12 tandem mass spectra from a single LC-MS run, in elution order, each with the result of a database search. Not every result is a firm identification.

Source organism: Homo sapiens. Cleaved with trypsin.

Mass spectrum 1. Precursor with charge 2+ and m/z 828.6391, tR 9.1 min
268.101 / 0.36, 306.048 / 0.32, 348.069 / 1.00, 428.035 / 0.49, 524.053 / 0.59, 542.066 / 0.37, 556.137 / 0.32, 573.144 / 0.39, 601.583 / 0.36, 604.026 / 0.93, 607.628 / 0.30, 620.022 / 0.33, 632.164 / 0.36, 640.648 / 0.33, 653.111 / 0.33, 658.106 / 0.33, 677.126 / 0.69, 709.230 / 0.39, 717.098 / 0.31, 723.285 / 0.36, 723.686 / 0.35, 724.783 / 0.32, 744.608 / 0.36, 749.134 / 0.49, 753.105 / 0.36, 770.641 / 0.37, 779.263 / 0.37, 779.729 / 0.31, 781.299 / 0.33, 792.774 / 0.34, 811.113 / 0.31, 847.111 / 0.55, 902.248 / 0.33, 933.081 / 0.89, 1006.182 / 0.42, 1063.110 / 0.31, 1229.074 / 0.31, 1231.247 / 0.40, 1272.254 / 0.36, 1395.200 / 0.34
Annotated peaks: no ion series assigned
Call: none found
Neutral mass: 1655.264 Da

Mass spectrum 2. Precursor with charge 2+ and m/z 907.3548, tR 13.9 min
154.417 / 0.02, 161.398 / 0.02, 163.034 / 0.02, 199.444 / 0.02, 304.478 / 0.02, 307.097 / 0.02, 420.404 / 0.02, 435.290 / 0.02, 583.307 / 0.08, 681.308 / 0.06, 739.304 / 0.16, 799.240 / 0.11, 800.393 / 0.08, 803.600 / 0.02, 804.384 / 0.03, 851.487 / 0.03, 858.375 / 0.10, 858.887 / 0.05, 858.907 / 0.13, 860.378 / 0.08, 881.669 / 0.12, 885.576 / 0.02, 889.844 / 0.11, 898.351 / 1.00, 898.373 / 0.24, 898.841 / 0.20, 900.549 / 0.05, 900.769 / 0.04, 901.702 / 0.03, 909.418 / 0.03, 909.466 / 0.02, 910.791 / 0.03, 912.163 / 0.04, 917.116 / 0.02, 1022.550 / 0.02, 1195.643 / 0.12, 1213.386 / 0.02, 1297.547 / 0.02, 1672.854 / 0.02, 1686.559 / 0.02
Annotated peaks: no ion series assigned
Call: none found
Neutral mass: 1812.695 Da

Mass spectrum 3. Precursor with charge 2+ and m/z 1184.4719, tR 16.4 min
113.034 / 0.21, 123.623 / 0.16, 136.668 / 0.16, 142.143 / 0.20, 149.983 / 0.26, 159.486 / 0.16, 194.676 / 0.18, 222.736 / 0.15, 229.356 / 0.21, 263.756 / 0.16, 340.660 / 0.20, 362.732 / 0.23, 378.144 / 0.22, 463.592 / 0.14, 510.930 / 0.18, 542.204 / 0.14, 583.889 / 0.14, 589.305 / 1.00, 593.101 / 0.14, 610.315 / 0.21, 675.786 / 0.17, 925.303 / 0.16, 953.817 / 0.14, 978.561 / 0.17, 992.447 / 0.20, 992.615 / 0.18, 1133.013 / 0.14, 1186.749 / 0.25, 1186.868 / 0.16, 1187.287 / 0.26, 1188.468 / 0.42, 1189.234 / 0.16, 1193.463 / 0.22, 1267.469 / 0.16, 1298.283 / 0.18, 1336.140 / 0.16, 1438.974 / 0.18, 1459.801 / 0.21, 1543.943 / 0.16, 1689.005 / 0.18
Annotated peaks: no ion series assigned
Call: no peptide assigned
Neutral mass: 2366.929 Da

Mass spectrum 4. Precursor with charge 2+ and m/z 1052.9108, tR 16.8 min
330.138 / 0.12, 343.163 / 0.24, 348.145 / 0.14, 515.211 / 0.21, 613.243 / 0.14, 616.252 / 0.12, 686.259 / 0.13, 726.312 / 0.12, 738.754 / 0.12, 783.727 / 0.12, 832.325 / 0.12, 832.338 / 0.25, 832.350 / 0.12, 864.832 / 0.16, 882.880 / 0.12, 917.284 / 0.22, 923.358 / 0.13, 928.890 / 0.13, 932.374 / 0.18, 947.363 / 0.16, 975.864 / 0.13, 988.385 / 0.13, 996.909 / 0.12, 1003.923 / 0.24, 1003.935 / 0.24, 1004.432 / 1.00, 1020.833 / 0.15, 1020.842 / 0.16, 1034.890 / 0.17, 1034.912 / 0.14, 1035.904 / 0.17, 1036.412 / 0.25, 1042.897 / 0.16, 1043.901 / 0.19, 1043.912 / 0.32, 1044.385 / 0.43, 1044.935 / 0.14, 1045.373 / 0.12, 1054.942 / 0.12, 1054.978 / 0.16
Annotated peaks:
686.259: y6-18
832.338: y7
947.363: y8
1003.923: precursor-98^2+
1043.901: precursor-18^2+
1044.385: precursor-17^2+
Call: QVM[Oxidation]ADS[Phospho]GPIYDQTY[Phospho]AGGR (unlikely) or QVM[Oxidation]ADSGPIY[Phospho]DQTY[Phospho]AGGR (unlikely) or QVM[Oxidation]ADS[Phospho]GPIYDQT[Phospho]YAGGR (unlikely)
The peaks do not settle the modification site.
Neutral mass: 2103.807 Da

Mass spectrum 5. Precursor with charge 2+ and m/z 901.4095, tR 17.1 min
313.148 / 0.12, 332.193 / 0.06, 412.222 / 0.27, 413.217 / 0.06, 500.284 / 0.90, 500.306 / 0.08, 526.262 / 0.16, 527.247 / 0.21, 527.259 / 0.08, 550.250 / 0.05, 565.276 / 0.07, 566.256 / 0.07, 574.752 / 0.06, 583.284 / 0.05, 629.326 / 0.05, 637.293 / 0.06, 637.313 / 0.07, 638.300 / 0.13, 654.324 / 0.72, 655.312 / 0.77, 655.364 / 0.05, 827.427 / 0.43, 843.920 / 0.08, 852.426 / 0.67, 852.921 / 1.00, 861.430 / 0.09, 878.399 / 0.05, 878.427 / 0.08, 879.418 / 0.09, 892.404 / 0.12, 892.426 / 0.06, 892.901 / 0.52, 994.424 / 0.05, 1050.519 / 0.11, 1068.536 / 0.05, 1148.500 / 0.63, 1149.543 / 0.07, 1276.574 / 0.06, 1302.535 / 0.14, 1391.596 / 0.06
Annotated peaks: no ion series assigned
Call: no peptide assigned
Neutral mass: 1800.804 Da

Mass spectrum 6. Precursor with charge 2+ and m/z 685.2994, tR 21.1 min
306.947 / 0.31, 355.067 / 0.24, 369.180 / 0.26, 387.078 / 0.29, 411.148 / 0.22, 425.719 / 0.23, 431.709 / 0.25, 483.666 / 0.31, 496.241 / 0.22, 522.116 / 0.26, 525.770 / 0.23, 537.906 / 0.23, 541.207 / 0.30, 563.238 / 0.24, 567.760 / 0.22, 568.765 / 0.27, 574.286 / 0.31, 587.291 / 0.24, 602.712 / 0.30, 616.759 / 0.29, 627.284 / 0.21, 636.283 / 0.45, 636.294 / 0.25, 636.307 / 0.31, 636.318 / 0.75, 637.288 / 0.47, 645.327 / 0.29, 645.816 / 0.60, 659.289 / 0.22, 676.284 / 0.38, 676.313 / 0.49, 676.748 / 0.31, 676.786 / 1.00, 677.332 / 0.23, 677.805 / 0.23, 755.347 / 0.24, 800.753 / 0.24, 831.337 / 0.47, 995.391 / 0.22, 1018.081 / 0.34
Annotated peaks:
659.289: y6-17
676.284: precursor-18^2+
676.313: y6
676.786: precursor-17^2+
Call: [Acetyl]-TGLC[Carbamidomethyl]GYSAPDMR (possible)
Neutral mass: 1368.584 Da

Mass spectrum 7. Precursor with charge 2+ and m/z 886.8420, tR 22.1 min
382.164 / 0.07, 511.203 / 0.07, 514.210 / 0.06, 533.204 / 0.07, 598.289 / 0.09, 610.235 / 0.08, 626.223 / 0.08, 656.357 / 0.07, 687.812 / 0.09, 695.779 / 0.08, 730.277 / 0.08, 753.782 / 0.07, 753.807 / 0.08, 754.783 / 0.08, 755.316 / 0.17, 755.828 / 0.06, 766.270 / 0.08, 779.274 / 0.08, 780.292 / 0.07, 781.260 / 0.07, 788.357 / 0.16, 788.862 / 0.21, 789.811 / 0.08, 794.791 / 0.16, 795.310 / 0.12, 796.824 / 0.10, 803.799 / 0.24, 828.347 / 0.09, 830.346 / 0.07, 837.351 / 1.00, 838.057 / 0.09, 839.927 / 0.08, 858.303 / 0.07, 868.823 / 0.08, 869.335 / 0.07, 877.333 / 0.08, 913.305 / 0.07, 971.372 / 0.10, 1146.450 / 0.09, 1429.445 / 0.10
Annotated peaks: no ion series assigned
Call: unassigned
Neutral mass: 1771.669 Da

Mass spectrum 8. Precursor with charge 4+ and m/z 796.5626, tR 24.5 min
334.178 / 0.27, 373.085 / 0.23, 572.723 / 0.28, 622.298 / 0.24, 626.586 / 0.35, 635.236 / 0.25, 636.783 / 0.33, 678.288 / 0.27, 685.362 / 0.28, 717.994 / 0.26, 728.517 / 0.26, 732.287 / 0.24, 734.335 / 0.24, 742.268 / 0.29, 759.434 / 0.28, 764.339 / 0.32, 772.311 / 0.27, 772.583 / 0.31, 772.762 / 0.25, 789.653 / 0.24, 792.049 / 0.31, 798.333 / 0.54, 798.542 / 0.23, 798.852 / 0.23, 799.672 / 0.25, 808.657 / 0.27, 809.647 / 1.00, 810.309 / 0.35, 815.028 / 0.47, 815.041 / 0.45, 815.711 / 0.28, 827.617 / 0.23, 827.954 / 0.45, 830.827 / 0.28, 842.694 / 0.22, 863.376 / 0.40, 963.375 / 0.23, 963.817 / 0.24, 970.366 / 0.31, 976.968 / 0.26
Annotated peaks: no ion series assigned
Call: unknown
Neutral mass: 3182.221 Da

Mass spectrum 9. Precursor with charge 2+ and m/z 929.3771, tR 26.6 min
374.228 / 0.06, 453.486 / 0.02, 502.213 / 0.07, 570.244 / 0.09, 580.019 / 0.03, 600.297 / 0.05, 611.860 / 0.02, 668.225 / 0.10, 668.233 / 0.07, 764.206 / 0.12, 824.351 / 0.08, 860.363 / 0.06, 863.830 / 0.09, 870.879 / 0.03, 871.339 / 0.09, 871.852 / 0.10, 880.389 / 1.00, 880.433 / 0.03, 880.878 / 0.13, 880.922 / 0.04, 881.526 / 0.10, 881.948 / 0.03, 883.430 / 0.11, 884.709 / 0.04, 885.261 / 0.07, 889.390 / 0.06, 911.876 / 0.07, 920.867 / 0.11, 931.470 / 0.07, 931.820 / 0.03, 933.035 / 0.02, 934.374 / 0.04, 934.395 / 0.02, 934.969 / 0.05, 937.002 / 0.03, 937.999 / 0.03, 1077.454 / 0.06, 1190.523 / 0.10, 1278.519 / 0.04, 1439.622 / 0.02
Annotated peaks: no ion series assigned
Call: unassigned
Neutral mass: 1856.740 Da

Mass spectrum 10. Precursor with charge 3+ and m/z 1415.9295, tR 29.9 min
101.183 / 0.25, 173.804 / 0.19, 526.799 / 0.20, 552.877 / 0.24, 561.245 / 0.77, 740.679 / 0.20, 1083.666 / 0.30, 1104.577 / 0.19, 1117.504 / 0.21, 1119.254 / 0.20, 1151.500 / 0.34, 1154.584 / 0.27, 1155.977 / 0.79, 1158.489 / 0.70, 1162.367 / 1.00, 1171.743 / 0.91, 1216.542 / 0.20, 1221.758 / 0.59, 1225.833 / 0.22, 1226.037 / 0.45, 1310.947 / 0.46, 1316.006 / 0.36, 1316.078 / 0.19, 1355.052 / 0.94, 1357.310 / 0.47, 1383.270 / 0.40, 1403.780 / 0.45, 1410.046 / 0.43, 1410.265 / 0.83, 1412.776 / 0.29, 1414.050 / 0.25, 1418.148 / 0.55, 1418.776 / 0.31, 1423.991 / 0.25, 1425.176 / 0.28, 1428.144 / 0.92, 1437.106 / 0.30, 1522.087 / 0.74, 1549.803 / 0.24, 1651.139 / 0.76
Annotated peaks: no ion series assigned
Call: unassigned
Neutral mass: 4244.767 Da

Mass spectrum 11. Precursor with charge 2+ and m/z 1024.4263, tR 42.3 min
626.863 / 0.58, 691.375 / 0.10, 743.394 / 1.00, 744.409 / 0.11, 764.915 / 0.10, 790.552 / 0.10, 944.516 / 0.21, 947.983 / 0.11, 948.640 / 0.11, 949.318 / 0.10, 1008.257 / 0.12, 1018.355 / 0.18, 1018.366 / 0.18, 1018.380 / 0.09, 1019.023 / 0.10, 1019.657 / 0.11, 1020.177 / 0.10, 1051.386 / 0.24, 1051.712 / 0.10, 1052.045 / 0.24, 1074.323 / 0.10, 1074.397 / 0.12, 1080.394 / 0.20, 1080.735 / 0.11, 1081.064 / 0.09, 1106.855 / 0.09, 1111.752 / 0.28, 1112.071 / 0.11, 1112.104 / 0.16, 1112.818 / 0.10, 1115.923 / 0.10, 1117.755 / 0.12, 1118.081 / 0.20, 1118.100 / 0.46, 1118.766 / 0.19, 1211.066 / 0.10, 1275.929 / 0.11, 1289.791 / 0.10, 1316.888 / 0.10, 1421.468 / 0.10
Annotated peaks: no ion series assigned
Call: unidentified
Neutral mass: 2046.838 Da

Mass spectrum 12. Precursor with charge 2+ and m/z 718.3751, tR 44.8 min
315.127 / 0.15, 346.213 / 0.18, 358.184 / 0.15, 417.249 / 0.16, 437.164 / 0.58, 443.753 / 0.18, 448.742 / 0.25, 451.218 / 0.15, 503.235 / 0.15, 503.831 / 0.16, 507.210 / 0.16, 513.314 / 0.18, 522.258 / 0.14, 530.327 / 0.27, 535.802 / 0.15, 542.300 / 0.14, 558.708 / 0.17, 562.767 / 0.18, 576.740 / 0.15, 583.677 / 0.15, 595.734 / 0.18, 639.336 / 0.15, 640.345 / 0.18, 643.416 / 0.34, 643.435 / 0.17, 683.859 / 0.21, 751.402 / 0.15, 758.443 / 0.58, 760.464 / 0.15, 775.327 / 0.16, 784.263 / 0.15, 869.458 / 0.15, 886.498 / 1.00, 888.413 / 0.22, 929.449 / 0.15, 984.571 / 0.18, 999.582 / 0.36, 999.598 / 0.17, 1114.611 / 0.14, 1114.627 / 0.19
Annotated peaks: no ion series assigned
Call: no confident match
Neutral mass: 1434.736 Da